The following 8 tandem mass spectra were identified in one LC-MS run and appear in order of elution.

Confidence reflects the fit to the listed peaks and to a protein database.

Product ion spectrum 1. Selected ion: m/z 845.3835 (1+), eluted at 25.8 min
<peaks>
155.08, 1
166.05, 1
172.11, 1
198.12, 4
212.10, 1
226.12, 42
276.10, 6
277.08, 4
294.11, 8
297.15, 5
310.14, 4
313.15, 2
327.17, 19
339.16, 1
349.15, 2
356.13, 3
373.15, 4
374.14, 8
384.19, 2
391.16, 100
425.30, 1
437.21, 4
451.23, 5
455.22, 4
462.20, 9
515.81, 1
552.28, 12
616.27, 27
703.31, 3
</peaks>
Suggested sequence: AASPGAPQM(+15.99)
Certainty: high, 99%
Share of listed intensity explained: 91% | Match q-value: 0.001
Annotated peaks:
y3+: 391.16
internal PQ: 226.12
y6+: 616.27
b4+: 327.17
b7+: 552.28
y4+: 462.20
y2+: 294.11
y2-H2O+: 276.10
internal PGAPQ: 451.23
internal APQ: 297.15
y3-H2O+: 373.15
internal PQ-CO: 198.12
b6-H2O+: 437.21
b6+: 455.22
y7+: 703.31
b5+: 384.19
internal ASPG: 313.15
internal PG: 155.08
y1+: 166.05

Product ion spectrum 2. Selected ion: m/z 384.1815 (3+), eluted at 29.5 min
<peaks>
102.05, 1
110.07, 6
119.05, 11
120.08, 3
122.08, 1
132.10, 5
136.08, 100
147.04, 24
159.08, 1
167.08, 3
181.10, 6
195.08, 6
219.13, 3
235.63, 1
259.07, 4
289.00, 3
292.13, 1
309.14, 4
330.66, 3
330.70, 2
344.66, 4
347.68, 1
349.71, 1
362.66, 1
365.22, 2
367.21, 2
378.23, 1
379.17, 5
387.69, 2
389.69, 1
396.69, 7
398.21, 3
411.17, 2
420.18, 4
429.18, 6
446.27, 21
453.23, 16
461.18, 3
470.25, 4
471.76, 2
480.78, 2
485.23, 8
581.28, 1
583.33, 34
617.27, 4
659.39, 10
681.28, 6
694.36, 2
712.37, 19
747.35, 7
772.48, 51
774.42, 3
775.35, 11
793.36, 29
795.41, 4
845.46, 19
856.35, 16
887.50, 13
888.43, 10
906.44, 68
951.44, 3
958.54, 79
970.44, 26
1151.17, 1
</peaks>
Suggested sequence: YQM(+15.99)EHRASL
Certainty: high, 99%
Share of listed intensity explained: 33% | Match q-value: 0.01
Annotated peaks:
Imm-Y: 136.08
y5+: 583.33
y8-NH3+: 970.44
y4+: 446.27
y6+: 712.37
y8-H2O++: 485.23
Imm-H: 110.07
y1+: 132.10
y7-CH4SO+: 795.41
y2+: 219.13
a3+: 411.17
y6-H2O+: 694.36
Imm-E: 102.05
b2+: 292.13
y6-H2O++: 347.68

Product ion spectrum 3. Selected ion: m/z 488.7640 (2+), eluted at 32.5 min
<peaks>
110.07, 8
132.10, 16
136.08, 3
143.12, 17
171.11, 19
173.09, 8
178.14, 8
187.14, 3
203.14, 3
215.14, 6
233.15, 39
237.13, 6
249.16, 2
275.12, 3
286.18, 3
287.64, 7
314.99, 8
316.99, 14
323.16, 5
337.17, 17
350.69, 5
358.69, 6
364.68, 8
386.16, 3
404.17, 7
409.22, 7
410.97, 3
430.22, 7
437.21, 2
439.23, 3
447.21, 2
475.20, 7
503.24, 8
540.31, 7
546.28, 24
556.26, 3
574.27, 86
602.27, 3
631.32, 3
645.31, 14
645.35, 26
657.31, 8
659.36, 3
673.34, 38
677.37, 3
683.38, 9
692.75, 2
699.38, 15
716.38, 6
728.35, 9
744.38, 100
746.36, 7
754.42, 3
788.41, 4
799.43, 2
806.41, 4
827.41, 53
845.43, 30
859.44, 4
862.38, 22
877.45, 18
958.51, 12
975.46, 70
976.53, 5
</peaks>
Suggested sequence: VAEHHVATL
Certainty: high, 99%
Share of listed intensity explained: 70% | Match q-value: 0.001
Annotated peaks:
b7+: 744.38
b5+: 574.27
b8-H2O+: 827.41
y2+: 233.15
b6+: 673.34
b8+: 845.43
a6+: 645.35
a5+: 546.28
b2+: 171.11
y8+: 877.45
a2+: 143.12
b6++: 337.17
y1+: 132.10
internal EHHV: 503.24
Imm-H: 110.07
internal AT: 173.09
b5++: 287.64
internal AEHH: 475.20
a4+: 409.22
y8-H2O++: 430.22
y5+: 540.31
internal EHH: 404.17
internal HV: 237.13
a7+: 716.38
y2-H2O+: 215.14
y7-H2O+: 788.41
y8-H2O+: 859.44
y7+: 806.41
y6+: 677.37
y8++: 439.23
internal EHH-H2O: 386.16
y3-H2O+: 286.18
b5-H2O+: 556.26
internal HH: 275.12
y6-H2O+: 659.36
b4+: 437.21

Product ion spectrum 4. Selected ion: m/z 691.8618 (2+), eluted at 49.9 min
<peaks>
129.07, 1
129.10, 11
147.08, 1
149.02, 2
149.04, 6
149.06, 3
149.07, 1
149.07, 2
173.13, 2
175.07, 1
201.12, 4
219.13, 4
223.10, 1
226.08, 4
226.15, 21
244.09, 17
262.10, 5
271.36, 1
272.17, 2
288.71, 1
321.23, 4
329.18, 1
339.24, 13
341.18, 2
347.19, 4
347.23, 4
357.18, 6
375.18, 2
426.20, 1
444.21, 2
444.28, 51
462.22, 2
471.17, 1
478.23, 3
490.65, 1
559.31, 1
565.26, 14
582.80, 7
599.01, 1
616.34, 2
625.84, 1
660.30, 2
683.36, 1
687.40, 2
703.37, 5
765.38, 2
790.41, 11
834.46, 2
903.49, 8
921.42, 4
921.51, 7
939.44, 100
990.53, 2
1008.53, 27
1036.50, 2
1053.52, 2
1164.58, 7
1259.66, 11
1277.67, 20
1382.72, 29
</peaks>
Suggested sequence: SSSISSFKDPKIS
Certainty: high, 99%
Share of listed intensity explained: 81% | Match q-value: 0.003
Annotated peaks:
b9+: 939.44
y4+: 444.28
precursor+: 1382.72
y9+: 1008.53
internal PK: 226.15
b12+: 1277.67
b3-H2O+: 244.09
internal PKI: 339.24
b12-H2O+: 1259.66
y8-H2O+: 903.49
b11+: 1164.58
b11++: 582.80
y8+: 921.51
b4-H2O+: 357.18
b3+: 262.10
y3+: 347.23
y2+: 219.13
b9-H2O+: 921.42
y2-H2O+: 201.12
a4+: 347.19
internal SFKD: 478.23
y6+: 687.40
b4+: 375.18
b10+: 1036.50
y9-H2O+: 990.53
b5-H2O+: 444.21
y7+: 834.46
internal KDP: 341.18
b5+: 462.22
y5+: 559.31
a2+: 147.08
b2+: 175.07

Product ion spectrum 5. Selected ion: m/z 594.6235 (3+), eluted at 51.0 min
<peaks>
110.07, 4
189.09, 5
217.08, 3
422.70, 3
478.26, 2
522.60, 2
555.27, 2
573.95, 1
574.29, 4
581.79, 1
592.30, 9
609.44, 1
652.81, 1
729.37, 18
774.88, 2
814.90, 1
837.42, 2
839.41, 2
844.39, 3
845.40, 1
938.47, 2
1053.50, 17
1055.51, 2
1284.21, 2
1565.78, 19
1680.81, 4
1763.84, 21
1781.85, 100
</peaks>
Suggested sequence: SEGVRYFVDHNTRTT
Certainty: fairly high, 90%
Share of listed intensity explained: 81% | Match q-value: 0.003
Annotated peaks:
precursor+: 1781.85
y13+: 1565.78
y6+: 729.37
b9+: 1053.50
y5+: 592.30
a2+: 189.09
Imm-H: 110.07
y7+: 844.39
y7++: 422.70
b2+: 217.08
b7+: 839.41
b8+: 938.47
y13-NH3++: 774.88
y4+: 478.26
b11++: 652.81

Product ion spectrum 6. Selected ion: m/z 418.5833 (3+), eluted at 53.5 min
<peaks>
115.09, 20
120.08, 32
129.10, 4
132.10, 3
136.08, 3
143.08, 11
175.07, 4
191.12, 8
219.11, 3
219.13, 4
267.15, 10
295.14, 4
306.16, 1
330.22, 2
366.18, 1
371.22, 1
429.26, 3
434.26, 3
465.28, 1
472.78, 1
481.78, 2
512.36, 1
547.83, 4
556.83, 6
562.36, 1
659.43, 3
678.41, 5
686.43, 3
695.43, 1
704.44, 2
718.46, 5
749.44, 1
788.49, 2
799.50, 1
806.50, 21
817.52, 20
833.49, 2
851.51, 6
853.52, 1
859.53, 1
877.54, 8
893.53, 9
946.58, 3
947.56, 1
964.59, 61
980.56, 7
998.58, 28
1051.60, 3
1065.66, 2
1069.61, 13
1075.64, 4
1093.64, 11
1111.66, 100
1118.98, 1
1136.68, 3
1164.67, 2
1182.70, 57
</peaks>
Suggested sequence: AAFFVRKKSSL
Certainty: high, 99%
Share of listed intensity explained: 71% | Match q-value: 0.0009
Annotated peaks:
y9+: 1111.66
y8+: 964.59
y10+: 1182.70
Imm-F: 120.08
y7+: 817.52
a2+: 115.09
y9-H2O+: 1093.64
b2+: 143.08
internal FF-CO: 267.15
internal AF-CO: 191.12
y6+: 718.46
internal FF: 295.14
y9-NH3++: 547.83
y2+: 219.13
internal SS: 175.07
internal AF: 219.11
y1+: 132.10
y4+: 434.26
y8-H2O+: 946.58
y5+: 562.36
y9+++: 371.22
y3+: 306.16
internal AFF: 366.18
y8-NH3+: 947.56
internal VRKK: 512.36

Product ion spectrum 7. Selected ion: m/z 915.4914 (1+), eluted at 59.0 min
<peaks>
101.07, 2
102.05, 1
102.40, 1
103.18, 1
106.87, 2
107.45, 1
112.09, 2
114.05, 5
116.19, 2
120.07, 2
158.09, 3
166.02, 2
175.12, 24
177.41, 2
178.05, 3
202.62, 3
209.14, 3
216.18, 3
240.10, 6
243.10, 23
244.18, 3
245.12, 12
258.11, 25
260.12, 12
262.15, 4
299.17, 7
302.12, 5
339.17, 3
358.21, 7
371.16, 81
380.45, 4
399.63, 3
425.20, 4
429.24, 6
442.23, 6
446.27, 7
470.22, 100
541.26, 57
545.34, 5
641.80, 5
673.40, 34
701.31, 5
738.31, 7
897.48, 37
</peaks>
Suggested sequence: (+42.01)-AEQVALSR
Certainty: high, 99%
Share of listed intensity explained: 81% | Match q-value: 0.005
Annotated peaks:
b4+: 470.22
b3+: 371.16
b5+: 541.26
precursor-H2O+: 897.48
y6+: 673.40
internal EQ: 258.11
y1+: 175.12
b2+: 243.10
y4+: 446.27
internal QVA: 299.17
y4-NH3+: 429.24
a4+: 442.23
internal EQ-H2O: 240.10
b1+: 114.05
y5+: 545.34
y2+: 262.15
Imm-Q: 101.07
Imm-R-NH3: 112.09
Imm-E: 102.05

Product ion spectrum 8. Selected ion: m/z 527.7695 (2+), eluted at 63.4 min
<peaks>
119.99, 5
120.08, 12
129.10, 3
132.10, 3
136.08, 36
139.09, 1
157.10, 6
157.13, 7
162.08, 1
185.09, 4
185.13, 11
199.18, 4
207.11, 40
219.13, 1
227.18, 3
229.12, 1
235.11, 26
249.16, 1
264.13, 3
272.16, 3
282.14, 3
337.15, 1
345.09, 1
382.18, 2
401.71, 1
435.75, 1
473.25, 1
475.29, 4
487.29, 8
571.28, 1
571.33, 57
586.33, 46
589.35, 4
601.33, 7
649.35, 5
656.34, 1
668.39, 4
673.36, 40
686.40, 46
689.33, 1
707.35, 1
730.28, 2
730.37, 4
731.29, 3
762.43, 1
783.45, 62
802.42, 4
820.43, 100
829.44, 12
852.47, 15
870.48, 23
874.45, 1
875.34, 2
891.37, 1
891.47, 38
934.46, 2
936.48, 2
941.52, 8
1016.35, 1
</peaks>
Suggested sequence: YAFSPRNSL
Certainty: high, 99%
Share of listed intensity explained: 52% | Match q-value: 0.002
Annotated peaks:
y7+: 820.43
y5+: 586.33
a2+: 207.11
y6+: 673.36
y8+: 891.47
Imm-Y: 136.08
b2+: 235.11
Imm-F: 120.08
internal SP-CO: 157.10
internal SP: 185.09
y7-H2O+: 802.42
y1+: 132.10
b3+: 382.18
y6-NH3+: 656.34
y7-H2O++: 401.71
y2+: 219.13

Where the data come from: The sample is from Homo sapiens. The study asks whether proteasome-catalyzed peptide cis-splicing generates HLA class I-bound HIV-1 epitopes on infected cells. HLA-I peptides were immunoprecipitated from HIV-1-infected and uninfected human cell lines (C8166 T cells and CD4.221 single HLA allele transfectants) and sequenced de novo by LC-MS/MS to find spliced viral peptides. Sample details: strain: CD4.221 HLA-C*03:03 transfectant; material: B cell line cells; treatment: HIV-1 NL4-3 infection; extract: HLA class I-bound peptides (W6/32 immunoprecipitation). Prep note: protease digestion skipped. Spectra were acquired on Orbitrap Fusion Lumos.